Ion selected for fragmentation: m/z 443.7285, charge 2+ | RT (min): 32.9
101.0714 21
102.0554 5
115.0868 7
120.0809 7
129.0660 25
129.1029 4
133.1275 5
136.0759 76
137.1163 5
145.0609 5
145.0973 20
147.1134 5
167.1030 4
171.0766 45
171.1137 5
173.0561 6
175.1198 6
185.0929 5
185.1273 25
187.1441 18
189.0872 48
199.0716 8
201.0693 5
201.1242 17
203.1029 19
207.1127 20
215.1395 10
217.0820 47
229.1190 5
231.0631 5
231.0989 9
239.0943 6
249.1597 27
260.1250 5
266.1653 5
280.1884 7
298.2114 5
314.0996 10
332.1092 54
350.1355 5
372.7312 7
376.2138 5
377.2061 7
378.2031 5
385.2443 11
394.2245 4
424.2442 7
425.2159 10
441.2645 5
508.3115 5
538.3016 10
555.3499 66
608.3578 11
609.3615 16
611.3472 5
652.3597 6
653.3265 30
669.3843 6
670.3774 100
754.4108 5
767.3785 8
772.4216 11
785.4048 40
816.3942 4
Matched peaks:
mz,ion
185.1273,y1 +R[Label:13C(6)15N(4)]
298.2114,y2 +L
385.2443,y3 +S
555.3499,y5 +LG
670.3774,y6 +D
785.4048,y7 +D
217.0820,b2 +TD
332.1092,b3 +D
652.3597,y6-18
199.0716,b2-18
314.0996,b3-18
189.0872,a2
145.0609,internal GS
171.1137,internal LG
201.1242,internal SL
229.1190,internal DL
231.0631,internal DD
Candidates:
- TDDLGSLR[Label:13C(6)15N(4)], very strong, 99%
PTMs: a heavy SILAC label on R8 | Chemical formula: C29[13C]6H61N7[15N]4O15 | Theoretical neutral mass: 885.4431 Da | Intensity explained: 46% | From protein: Ras GTPase-activating protein 2 (RASA2, Q15283) | Residues: 303-310 | Taxon: Homo sapiens | Observed mass: 885.442 Da | Order taken from the database: L4-G5

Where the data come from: The sample was prepared from Homo sapiens. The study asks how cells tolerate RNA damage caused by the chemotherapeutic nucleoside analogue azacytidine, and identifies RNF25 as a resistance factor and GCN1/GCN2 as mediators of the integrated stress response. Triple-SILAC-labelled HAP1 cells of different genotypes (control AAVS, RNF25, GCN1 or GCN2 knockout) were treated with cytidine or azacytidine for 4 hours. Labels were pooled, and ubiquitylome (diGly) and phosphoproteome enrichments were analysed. Recorded for this sample: strain: HAP1; material: cells; dose: 5 µM; time: 4 hours; extract: diGly (ubiquitin remnant) peptide enrichment. Peptides were generated by digestion with trypsin. Which instrument and fragmentation? Q Exactive Plus and HCD.